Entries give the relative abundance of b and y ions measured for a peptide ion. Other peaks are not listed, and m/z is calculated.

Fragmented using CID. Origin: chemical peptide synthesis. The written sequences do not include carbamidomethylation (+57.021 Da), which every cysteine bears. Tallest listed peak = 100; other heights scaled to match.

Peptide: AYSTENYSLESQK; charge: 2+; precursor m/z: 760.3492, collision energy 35
235.108 : 7 (b2)
275.171 : 3 (y2)
322.140 : 10 (b3)
346.185 : 4 (y6^2)
362.203 : 46 (y3)
423.187 : 3 (b4)
491.246 : 45 (y4)
549.259 : 6 (y9^2)
552.230 : 13 (b5)
599.783 : 10 (y10^2)
604.330 : 31 (y5)
643.299 : 64 (y11^2)
666.273 : 12 (b6)
691.362 : 100 (y6)
724.831 : 24 (y12^2)
829.336 : 17 (b7)
854.425 : 50 (y7)
916.368 : 8 (b8)
968.468 : 74 (y8)
1029.452 : 10 (b9)
1097.511 : 36 (y9)
1158.495 : 30 (b10)
1198.559 : 33 (y10)
1245.527 : 6 (b11)
1285.591 : 65 (y11)
1373.586 : 9 (b12)

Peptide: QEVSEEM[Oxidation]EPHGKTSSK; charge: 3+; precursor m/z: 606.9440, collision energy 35
234.145 : 1 (y2)
258.108 : 2 (b2)
275.663 : 1 (y5^2)
304.174 : 1 (y6^2)
321.177 : 1 (y3)
357.177 : 2 (b3)
372.704 : 1 (y7^2)
421.230 : 9 (y8^2)
422.225 : 3 (y4)
444.209 : 1 (b4)
485.751 : 3 (y9^2)
550.320 : 1 (y5)
559.269 : 15 (y10^2)
573.251 : 1 (b5)
607.341 : 1 (y6)
623.790 : 41 (y11^2)
688.312 : 30 (y12^2)
702.294 : 1 (b6)
731.828 : 100 (y13^2)
744.400 : 1 (y7)
749.828 : 2 (b13^2)
781.362 : 37 (y14^2)
793.344 : 1 (b14^2)
836.860 : 14 (b15^2)
841.453 : 2 (y8)
845.883 : 2 (y15^2)
849.329 : 1 (b7)
970.495 : 1 (y9)
978.372 : 1 (b8)
1117.531 : 1 (y10)
1212.484 : 1 (b10)

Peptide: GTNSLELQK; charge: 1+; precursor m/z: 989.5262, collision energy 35
275.171 : 1 (y2)
360.151 : 6 (b4)
388.255 : 100 (y3)
473.235 : 17 (b5)
517.298 : 80 (y4)
602.278 : 34 (b6)
630.382 : 33 (y5)
715.362 : 74 (b7)
717.414 : 55 (y6)
831.457 : 44 (y7)
843.421 : 55 (b8)
932.505 : 4 (y8)

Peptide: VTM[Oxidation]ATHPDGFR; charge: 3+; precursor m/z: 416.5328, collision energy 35
175.119 : 2 (y1)
190.108 : 1 (y3^2)
201.123 : 14 (b2)
296.148 : 21 (y5^2)
329.155 : 3 (b6^2)
348.159 : 2 (b3)
364.677 : 4 (y6^2)
377.681 : 3 (b7^2)
379.209 : 3 (y3)
415.201 : 1 (y7^2)
450.720 : 25 (y8^2)
494.236 : 2 (y4)
520.244 : 1 (b5)
524.237 : 100 (y9^2)
537.240 : 1 (b10^2)
574.761 : 89 (y10^2)
591.289 : 11 (y5)
657.302 : 4 (b6)
728.347 : 1 (y6)
754.355 : 1 (b7)
829.395 : 1 (y7)
900.432 : 1 (y8)

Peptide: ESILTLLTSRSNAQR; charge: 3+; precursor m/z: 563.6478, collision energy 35
175.119 : 4 (y1)
217.082 : 1 (b2)
244.632 : 1 (y4^2)
288.148 : 3 (y5^2)
303.178 : 3 (y2)
330.166 : 2 (b3)
366.199 : 8 (y6^2)
374.215 : 7 (y3)
409.715 : 16 (y7^2)
443.250 : 3 (b4)
488.258 : 9 (y4)
516.781 : 100 (y9^2)
544.298 : 5 (b5)
557.827 : 1 (b10^2)
573.323 : 74 (y10^2)
575.290 : 20 (y5)
601.343 : 2 (b11^2)
623.847 : 89 (y11^2)
657.382 : 2 (b6)
658.364 : 8 (b12^2)
680.389 : 31 (y12^2)
693.883 : 4 (b13^2)
731.391 : 7 (y6)
736.931 : 19 (y13^2)
770.466 : 2 (b7)
780.447 : 5 (y14^2)
818.423 : 1 (y7)
871.513 : 1 (b8)
919.470 : 1 (y8)
958.546 : 1 (b9)
1032.554 : 1 (y9)
1114.647 : 1 (b10)
1145.639 : 1 (y10)
1201.679 : 1 (b11)
1359.770 : 1 (y12)

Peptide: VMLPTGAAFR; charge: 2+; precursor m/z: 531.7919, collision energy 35
175.119 : 1 (y1)
231.116 : 36 (b2)
311.669 : 1 (y6^2)
322.187 : 1 (y2)
344.200 : 30 (b3)
360.195 : 13 (y7^2)
393.224 : 2 (y3)
416.737 : 42 (y8^2)
441.253 : 1 (b4)
464.262 : 1 (y4)
482.258 : 1 (y9^2)
521.283 : 2 (y5)
542.301 : 1 (b5)
599.322 : 1 (b6)
622.331 : 2 (y6)
670.359 : 2 (b7)
719.383 : 100 (y7)
741.396 : 1 (b8)
832.468 : 33 (y8)
888.465 : 1 (b9)
963.508 : 1 (y9)

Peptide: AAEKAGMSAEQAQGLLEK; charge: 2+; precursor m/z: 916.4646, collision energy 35
272.124 : 2 (b3)
276.155 : 3 (y2)
389.239 : 16 (y3)
400.219 : 11 (b4)
409.197 : 1 (b9^2)
471.256 : 24 (b5)
502.324 : 5 (y4)
508.275 : 1 (y9^2)
528.278 : 9 (b6)
537.748 : 1 (b11^2)
559.345 : 26 (y5)
573.266 : 1 (b12^2)
587.309 : 1 (y11^2)
637.296 : 1 (b13^2)
659.318 : 29 (b7)
665.806 : 3 (b14^2)
681.340 : 1 (y13^2)
687.404 : 14 (y6)
716.859 : 2 (y14^2)
722.348 : 4 (b15^2)
746.350 : 14 (b8)
758.441 : 28 (y7)
778.891 : 3 (b16^2)
780.906 : 60 (y15^2)
817.387 : 15 (b9)
843.412 : 7 (b17^2)
845.427 : 29 (y16^2)
880.946 : 6 (y17^2)
886.499 : 25 (y8)
946.430 : 16 (b10)
1015.542 : 37 (y9)
1074.488 : 16 (b11)
1086.579 : 44 (y10)
1145.526 : 17 (b12)
1173.611 : 99 (y11)
1273.584 : 24 (b13)
1304.651 : 26 (y12)
1330.606 : 4 (b14)
1361.673 : 100 (y13)
1432.710 : 75 (y14)
1443.690 : 21 (b15)
1556.774 : 16 (b16)
1560.805 : 3 (y15)
1685.816 : 7 (b17)
1689.848 : 1 (y16)

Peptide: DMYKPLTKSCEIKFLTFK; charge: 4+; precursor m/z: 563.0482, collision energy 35
198.118 : 1 (y3^2)
247.075 : 12 (b2)
294.181 : 4 (y2)
299.525 : 1 (y7^3)
318.147 : 1 (b5^2)
326.509 : 2 (b8^3)
328.194 : 3 (y5^2)
342.539 : 2 (y8^3)
355.520 : 1 (b9^3)
392.242 : 5 (y6^2)
395.229 : 6 (y3)
408.863 : 2 (b10^3)
410.138 : 5 (b3)
425.212 : 4 (b7^2)
448.784 : 47 (y7^2)
451.877 : 3 (b11^3)
489.260 : 5 (b8^2)
489.572 : 5 (b12^3)
501.274 : 15 (y12^3)
508.313 : 10 (y4)
513.305 : 8 (y8^2)
532.270 : 9 (b13^3)
571.320 : 7 (y14^3)
581.293 : 5 (b14^3)
593.320 : 5 (y9^2)
614.018 : 12 (y15^3)
635.286 : 8 (b5)
636.836 : 21 (y10^2)
655.381 : 32 (y5)
677.312 : 22 (b11^2)
700.884 : 21 (y11^2)
701.693 : 23 (b17^3)
712.053 : 6 (y17^3)
733.855 : 6 (b12^2)
748.370 : 9 (b6)
751.408 : 17 (y12^2)
783.476 : 11 (y6)
797.902 : 3 (b13^2)
807.950 : 3 (y13^2)
849.417 : 6 (b7)
856.476 : 100 (y14^2)
871.436 : 3 (b14^2)
896.560 : 2 (y7)
920.524 : 1 (y15^2)
977.512 : 2 (b8)
978.502 : 3 (b16^2)
1002.055 : 1 (y16^2)
1025.603 : 1 (y8)
1064.544 : 1 (b9)
1067.576 : 1 (y17^2)
1185.634 : 1 (y9)
1272.666 : 1 (y10)
1400.761 : 1 (y11)
1466.702 : 1 (b12)

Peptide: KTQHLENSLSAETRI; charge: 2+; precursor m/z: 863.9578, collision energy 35
288.203 : 4 (y2)
358.208 : 3 (b3)
389.251 : 37 (y3)
395.227 : 1 (y7^2)
426.222 : 1 (b7^2)
495.267 : 15 (b4)
518.293 : 11 (y4)
526.280 : 1 (b9^2)
560.286 : 1 (y10^2)
569.796 : 1 (b10^2)
589.330 : 17 (y5)
605.315 : 3 (b11^2)
608.352 : 21 (b5)
669.836 : 1 (b12^2)
676.362 : 46 (y6)
685.357 : 36 (y12^2)
720.360 : 4 (b13^2)
737.394 : 19 (b6)
749.386 : 5 (y13^2)
789.446 : 30 (y7)
798.410 : 46 (b14^2)
799.910 : 76 (y14^2)
851.437 : 6 (b7)
876.479 : 27 (y8)
938.469 : 6 (b8)
990.521 : 66 (y9)
1051.553 : 16 (b9)
1119.564 : 100 (y10)
1138.585 : 9 (b10)
1209.622 : 9 (b11)
1232.648 : 71 (y11)
1338.665 : 30 (b12)
1369.707 : 44 (y12)
1439.713 : 2 (b13)
1497.766 : 8 (y13)
1595.814 : 1 (b14)
1598.813 : 4 (y14)

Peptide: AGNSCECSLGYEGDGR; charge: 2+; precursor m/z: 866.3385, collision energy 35
330.141 : 2 (b4)
347.167 : 4 (y3)
404.189 : 20 (y4)
477.220 : 1 (y9^2)
490.171 : 2 (b5)
533.231 : 34 (y5)
557.235 : 1 (y10^2)
619.214 : 4 (b6)
696.295 : 23 (y6)
701.772 : 3 (y12^2)
745.288 : 5 (y13^2)
753.316 : 100 (y7)
779.245 : 6 (b7)
802.309 : 11 (y14^2)
830.820 : 4 (y15^2)
953.432 : 30 (y9)
979.361 : 16 (b9)
1036.382 : 6 (b10)
1113.463 : 29 (y10)
1199.446 : 14 (b11)
1242.505 : 19 (y11)
1328.488 : 13 (b12)
1385.510 : 2 (b13)
1402.536 : 9 (y12)
1489.568 : 3 (y13)
1500.537 : 10 (b14)
1557.558 : 1 (b15)
1603.611 : 1 (y14)

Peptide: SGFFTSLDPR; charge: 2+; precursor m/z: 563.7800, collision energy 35
175.119 : 4 (y1)
272.172 : 100 (y2)
292.129 : 16 (b3)
344.685 : 1 (y6^2)
387.199 : 18 (y3)
418.219 : 1 (y7^2)
439.198 : 13 (b4)
491.753 : 11 (y8^2)
500.283 : 13 (y4)
520.264 : 1 (y9^2)
540.245 : 15 (b5)
587.315 : 30 (y5)
627.277 : 6 (b6)
688.362 : 42 (y6)
740.361 : 12 (b7)
835.431 : 29 (y7)
855.388 : 69 (b8)
952.441 : 1 (b9)
982.499 : 1 (y8)
1039.521 : 1 (y9)

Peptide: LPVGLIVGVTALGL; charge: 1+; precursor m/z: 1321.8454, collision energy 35
367.234 : 1 (b4)
474.292 : 1 (y5)
480.318 : 4 (b5)
573.361 : 1 (y6)
593.402 : 2 (b6)
630.382 : 1 (y7)
692.471 : 8 (b7)
729.451 : 2 (y8)
749.492 : 5 (b8)
842.535 : 1 (y9)
848.560 : 17 (b9)
949.608 : 9 (b10)
1012.640 : 1 (y11)
1020.645 : 47 (b11)
1111.708 : 1 (y12)
1133.729 : 50 (b12)
1190.751 : 100 (b13)
1208.761 : 14 (y13)

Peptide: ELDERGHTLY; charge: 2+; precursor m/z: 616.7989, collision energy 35
182.081 : 1 (y1)
243.134 : 1 (b2)
295.165 : 10 (y2)
358.161 : 1 (b3)
373.701 : 1 (y6^2)
396.213 : 8 (y3)
419.196 : 5 (b7^2)
438.222 : 13 (y7^2)
469.720 : 53 (b8^2)
487.203 : 2 (b4)
495.736 : 11 (y8^2)
526.262 : 100 (b9^2)
533.272 : 2 (y4)
552.278 : 6 (y9^2)
590.293 : 3 (y5)
643.305 : 4 (b5)
700.326 : 3 (b6)
746.394 : 6 (y6)
837.385 : 27 (b7)
875.437 : 9 (y7)
938.433 : 11 (b8)
990.464 : 8 (y8)
1051.517 : 1 (b9)
1103.548 : 1 (y9)

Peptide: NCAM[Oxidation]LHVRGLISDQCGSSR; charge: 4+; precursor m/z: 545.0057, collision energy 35
175.095 : 3 (y3^2)
175.119 : 3 (y1)
203.606 : 2 (y4^2)
262.151 : 5 (y2)
275.081 : 10 (b2)
283.621 : 13 (y5^2)
333.493 : 2 (b8^3)
346.118 : 2 (b3)
347.650 : 4 (y6^2)
349.183 : 9 (y3)
352.501 : 1 (b9^3)
372.152 : 1 (b6^2)
390.195 : 1 (b10^3)
405.164 : 5 (y7^2)
406.204 : 83 (y4)
427.890 : 3 (b11^3)
448.680 : 6 (y8^2)
493.153 : 4 (b4)
495.243 : 22 (b13^3)
505.222 : 3 (y9^2)
524.595 : 13 (y14^3)
528.247 : 41 (b9^2)
537.929 : 100 (b14^3)
562.290 : 3 (y15^3)
566.235 : 49 (y5)
584.789 : 3 (b10^2)
590.275 : 2 (y11^2)
591.273 : 72 (b15^3)
610.280 : 8 (b16^3)
611.302 : 3 (y16^3)
634.981 : 30 (y17^3)
639.291 : 6 (b17^3)
641.331 : 10 (b11^2)
668.301 : 2 (b18^3)
668.325 : 2 (y12^2)
684.847 : 12 (b12^2)
694.294 : 8 (y6)
717.860 : 3 (y13^2)
742.361 : 33 (b13^2)
743.296 : 8 (b6)
786.389 : 1 (y14^2)
806.390 : 40 (b14^2)
809.321 : 1 (y7)
842.365 : 1 (b7)
842.931 : 1 (y15^2)
886.405 : 3 (b15^2)
916.449 : 1 (y16^2)
951.967 : 1 (y17^2)